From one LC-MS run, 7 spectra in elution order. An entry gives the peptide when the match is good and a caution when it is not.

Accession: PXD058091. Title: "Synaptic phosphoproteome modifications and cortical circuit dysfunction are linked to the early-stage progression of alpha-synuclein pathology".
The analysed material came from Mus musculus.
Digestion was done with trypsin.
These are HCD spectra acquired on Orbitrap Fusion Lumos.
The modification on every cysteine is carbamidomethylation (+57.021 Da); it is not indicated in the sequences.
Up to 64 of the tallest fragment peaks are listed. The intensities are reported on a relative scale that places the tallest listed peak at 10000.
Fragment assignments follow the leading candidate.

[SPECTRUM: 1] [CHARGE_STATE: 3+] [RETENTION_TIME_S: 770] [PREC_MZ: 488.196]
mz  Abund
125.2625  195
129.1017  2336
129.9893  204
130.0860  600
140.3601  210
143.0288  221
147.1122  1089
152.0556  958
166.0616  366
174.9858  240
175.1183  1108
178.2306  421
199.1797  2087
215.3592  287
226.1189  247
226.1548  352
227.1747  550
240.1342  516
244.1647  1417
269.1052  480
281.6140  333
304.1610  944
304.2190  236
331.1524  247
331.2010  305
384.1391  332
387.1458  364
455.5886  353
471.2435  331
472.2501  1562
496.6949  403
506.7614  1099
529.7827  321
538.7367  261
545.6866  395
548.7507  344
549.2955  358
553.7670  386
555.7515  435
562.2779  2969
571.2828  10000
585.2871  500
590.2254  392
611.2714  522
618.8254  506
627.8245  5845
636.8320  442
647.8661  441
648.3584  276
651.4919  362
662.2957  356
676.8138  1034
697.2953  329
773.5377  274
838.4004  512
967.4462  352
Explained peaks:
129.1017 → y1-18
130.0860 → y1-17
147.1122 → y1
226.1548 → y2-18
244.1647 → y2
269.1052 → b2
496.6949 → b9-98(2+)
545.6866 → b9(2+)
548.7507 → y10-98(2+)
662.2957 → y6
Peptide candidates:
- MHDS(ph)HLSSDEPK, 75%
- MHDSHLS(ph)SDEPK, 10%
Localization is not certain.
Organism: Mus musculus
Observed mass: 1461.566 Da

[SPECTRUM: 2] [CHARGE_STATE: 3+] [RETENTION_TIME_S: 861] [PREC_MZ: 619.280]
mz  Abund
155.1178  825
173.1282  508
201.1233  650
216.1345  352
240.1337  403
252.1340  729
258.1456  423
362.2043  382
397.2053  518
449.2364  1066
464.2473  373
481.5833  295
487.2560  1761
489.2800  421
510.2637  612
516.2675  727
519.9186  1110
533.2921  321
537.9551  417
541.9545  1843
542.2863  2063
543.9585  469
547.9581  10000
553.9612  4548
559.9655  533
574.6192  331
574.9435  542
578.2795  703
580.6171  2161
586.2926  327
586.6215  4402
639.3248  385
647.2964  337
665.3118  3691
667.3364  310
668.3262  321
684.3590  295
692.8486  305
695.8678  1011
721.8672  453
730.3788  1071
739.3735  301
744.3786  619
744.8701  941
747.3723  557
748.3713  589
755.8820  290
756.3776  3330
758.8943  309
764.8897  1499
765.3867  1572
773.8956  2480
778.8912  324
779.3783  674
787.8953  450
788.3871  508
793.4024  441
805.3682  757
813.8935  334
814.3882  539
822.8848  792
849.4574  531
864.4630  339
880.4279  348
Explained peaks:
173.1282 → a2
201.1233 → b2
258.1456 → y2-17
362.2043 → y3
397.2053 → y7(2+)
449.2364 → y4
578.2795 → y5
586.6215 → precursor-98(3+)
639.3248 → y12-98(2+)
647.2964 → y6-18
665.3118 → y6
695.8678 → y13-98(2+)
779.3783 → y14-98(2+)
793.4024 → y7
822.8848 → y15-98(2+)
880.4279 → y8
Peptide candidates:
- LSS(ph)LRAS(ph)TSKSESSQK, 60%
- LSS(ph)LRAST(ph)SKSESSQK, 25%
- LSS(ph)LRASTS(ph)KSESSQK, 10%
Localization is not certain.
Organism: Mus musculus
Observed mass: 1854.818 Da

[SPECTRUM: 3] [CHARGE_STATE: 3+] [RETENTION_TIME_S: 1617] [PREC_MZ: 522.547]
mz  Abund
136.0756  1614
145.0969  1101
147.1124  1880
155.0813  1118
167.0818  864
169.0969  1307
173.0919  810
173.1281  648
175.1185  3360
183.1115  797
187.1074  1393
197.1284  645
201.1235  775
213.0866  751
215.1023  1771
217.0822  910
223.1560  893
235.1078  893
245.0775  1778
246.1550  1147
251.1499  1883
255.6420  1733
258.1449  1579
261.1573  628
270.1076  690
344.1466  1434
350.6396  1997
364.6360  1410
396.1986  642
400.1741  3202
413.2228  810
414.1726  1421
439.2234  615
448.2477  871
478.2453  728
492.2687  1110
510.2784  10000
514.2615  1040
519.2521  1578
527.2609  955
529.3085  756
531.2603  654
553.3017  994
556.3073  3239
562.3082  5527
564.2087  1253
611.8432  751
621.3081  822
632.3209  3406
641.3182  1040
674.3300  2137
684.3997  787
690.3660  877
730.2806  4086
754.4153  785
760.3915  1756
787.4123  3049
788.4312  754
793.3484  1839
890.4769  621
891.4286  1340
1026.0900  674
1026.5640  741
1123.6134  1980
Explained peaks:
175.1185 → y1
197.1284 → b2
255.6420 → y4(2+)
396.1986 → y3-17
413.2228 → y3
492.2687 → y4-18
510.2784 → y4
564.2087 → b5
641.3182 → y5
730.2806 → b7-98
Peptide candidates:
- VPS(ph)EAPS(ph)PMPTHR, 99%
Molecular formula: C60H98N18O25P2S
Monoisotopic mass: 1564.6146 Da
Organism: Mus musculus
Observed mass: 1564.619 Da
Likely interfering peptide: VDEVPDGAVKPPTNK (3+), giving y1 147.1124, b2 215.1023, y2 261.1573, b3 344.1466, y5 556.3073, y6 684.3997, y10 1026.5640, y11 1123.6134

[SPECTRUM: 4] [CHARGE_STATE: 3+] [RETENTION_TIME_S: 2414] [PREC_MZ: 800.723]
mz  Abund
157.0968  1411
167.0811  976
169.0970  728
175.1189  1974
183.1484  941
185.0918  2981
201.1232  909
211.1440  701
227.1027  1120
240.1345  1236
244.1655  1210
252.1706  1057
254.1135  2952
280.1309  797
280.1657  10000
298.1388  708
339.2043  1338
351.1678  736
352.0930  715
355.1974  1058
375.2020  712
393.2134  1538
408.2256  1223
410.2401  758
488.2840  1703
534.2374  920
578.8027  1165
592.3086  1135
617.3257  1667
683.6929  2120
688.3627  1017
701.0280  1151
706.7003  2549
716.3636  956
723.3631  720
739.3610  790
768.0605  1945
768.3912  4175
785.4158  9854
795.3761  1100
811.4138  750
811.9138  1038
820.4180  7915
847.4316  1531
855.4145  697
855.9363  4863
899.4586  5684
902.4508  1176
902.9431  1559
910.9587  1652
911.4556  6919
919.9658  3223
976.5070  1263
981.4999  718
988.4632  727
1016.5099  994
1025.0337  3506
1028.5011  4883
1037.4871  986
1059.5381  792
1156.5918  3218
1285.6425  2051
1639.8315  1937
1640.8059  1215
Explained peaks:
157.0968 → a2
167.0811 → b2-18
169.0970 → internal AP
175.1189 → y1
183.1484 → internal PL-28
185.0918 → b2
211.1440 → internal PL
227.1027 → internal PE
254.1135 → b3-98
280.1309 → internal APE-18
298.1388 → internal APE
339.2043 → internal PLQ
351.1678 → b4-98
352.0930 → b3
355.1974 → internal PEK
375.2020 → y3
393.2134 → y7(2+)
410.2401 → internal PLQA
488.2840 → y4
578.8027 → y10(2+)
592.3086 → b6-98
617.3257 → y5
683.6929 → y18(3+)
688.3627 → y6
739.3610 → y19(3+)
768.0605 → precursor-98(3+)
768.3912 → y7-17
785.4158 → y7
811.4138 → y14-18(2+)
811.9138 → y14-18(2+) 13C
820.4180 → y14(2+)
847.4316 → y15-17(2+)
855.9363 → y15(2+)
899.4586 → y8
910.9587 → y16-18(2+)
911.4556 → y16-17(2+)
919.9658 → y16(2+)
976.5070 → y17(2+)
1025.0337 → y18(2+)
1028.5011 → y9
1059.5381 → y19-98(2+)
1156.5918 → y10
1285.6425 → y11
1639.8315 → y14
Peptide candidates:
- SPS(ph)PLQAPEKEKENPAELAER, 95%
Molecular formula: C99H163N28O39P
Monoisotopic mass: 2399.1370 Da
Organism: Mus musculus
Observed mass: 2399.147 Da

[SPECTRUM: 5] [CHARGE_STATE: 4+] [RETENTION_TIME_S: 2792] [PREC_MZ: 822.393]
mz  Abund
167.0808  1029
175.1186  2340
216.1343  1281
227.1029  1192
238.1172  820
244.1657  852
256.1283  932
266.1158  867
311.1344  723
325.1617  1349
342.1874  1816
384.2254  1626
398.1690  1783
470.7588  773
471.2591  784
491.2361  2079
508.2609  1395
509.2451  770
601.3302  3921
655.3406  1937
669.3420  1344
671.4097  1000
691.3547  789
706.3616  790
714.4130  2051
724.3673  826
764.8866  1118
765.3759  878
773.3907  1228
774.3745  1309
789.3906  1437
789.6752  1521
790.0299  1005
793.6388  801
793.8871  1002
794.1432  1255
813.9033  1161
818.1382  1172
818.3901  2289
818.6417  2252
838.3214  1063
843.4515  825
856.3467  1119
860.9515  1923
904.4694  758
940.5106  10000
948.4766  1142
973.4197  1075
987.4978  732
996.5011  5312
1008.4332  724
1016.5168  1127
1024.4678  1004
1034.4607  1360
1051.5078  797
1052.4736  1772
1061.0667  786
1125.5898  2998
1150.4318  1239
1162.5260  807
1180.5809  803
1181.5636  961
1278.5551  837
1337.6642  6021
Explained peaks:
175.1186 → y1
216.1343 → internal SK
227.1029 → internal PE
238.1172 → internal SPA-18
256.1283 → internal SPA
325.1617 → b3-17
342.1874 → b3
384.2254 → internal PASK
398.1690 → internal PDGQ
470.7588 → y8(2+)
471.2591 → y8(2+) 13C
508.2609 → b5-98
601.3302 → y5
669.3420 → y12(2+)
706.3616 → b7-98
714.4130 → y6
818.1382 → precursor-17(4+)
818.3901 → precursor-17(4+) 13C
818.6417 → precursor-17(4+) 13C2
843.4515 → y7
860.9515 → y16(2+)
904.4694 → y17(2+)
940.5106 → y8
987.4978 → y19-18(2+)
996.5011 → y19(2+)
1125.5898 → y10
1150.4318 → b10-17
1278.5551 → b24-17(2+)
1337.6642 → y12
Peptide candidates:
- QGRPS(ph)PTS(ph)PVKPSSPASKPDGQPELPLTDR, 60%
- QGRPSPT(ph)S(ph)PVKPSSPASKPDGQPELPLTDR, 15%
- QGRPSPTS(ph)PVKPSS(ph)PASKPDGQPELPLTDR, 5%
Localization is not certain.
Observed mass: 3285.543 Da

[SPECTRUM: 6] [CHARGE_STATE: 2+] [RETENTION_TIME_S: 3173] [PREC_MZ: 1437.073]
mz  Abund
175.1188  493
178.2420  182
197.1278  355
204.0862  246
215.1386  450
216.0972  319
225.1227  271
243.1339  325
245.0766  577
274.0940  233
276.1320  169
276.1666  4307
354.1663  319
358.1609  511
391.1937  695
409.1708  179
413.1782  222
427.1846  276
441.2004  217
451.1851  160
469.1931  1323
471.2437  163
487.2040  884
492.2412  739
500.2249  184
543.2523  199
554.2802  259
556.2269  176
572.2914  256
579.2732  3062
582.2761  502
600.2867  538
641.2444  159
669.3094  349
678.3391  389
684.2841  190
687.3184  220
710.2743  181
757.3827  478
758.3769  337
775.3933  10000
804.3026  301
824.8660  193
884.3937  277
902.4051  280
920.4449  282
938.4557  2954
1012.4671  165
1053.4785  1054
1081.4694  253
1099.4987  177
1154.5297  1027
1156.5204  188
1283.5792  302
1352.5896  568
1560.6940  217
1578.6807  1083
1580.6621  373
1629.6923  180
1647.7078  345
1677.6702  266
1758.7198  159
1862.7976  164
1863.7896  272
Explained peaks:
175.1188 → y1
197.1278 → internal PV
215.1386 → a2
216.0972 → internal SQ
225.1227 → b2-18
243.1339 → b2
245.0766 → internal ED
276.1666 → y2
354.1663 → b3-18
358.1609 → internal IED
391.1937 → y3
469.1931 → b4-18
471.2437 → internal IEDL
487.2040 → b4
492.2412 → y4
572.2914 → a5
579.2732 → y5
582.2761 → b5-18
600.2867 → b5
669.3094 → b6-18
678.3391 → y6
687.3184 → b6
757.3827 → y7-18
775.3933 → y7
884.3937 → b8-18
902.4051 → b8
920.4449 → y8-18
938.4557 → y8
1053.4785 → y9
1099.4987 → b10-98
1154.5297 → y10
1283.5792 → y11
1352.5896 → y12-98
1578.6807 → y14-98
Peptide candidates:
- EIEDLSQSQS(ph)PES(ph)ETDYPVSTDTR, 95%
Molecular formula: C111H175N29O56P2
Monoisotopic mass: 2872.1213 Da
Organism: Mus musculus
Observed mass: 2872.131 Da

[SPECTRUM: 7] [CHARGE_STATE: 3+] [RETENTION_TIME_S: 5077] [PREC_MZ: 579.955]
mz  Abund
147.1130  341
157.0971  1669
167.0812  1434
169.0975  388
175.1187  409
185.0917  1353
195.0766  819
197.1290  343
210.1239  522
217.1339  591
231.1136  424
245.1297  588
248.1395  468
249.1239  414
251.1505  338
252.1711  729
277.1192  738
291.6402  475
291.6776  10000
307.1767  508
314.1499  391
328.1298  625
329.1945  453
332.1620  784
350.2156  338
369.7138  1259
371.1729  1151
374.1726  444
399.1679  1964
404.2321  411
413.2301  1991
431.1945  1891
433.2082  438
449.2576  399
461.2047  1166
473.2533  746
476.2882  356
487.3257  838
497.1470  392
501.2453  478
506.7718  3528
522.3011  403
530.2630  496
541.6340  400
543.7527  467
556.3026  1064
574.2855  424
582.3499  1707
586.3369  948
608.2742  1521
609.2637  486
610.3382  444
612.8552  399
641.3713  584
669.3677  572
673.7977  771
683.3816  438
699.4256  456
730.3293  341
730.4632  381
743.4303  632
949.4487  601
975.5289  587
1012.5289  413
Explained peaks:
175.1187 → y1
248.1395 → a2
291.6776 → y5(2+)
329.1945 → y3
431.1945 → internal PAFD
497.1470 → b4-17
506.7718 → y9(2+)
556.3026 → y10(2+)
574.2855 → precursor-17(3+)
582.3499 → y5
612.8552 → y11(2+)
1012.5289 → y9
Peptide candidates:
- QFS(ph)ALVPAFDPRPGR, 90%
Molecular formula: C76H117N22O23P
Monoisotopic mass: 1736.8400 Da
Organism: Mus musculus
Observed mass: 1736.843 Da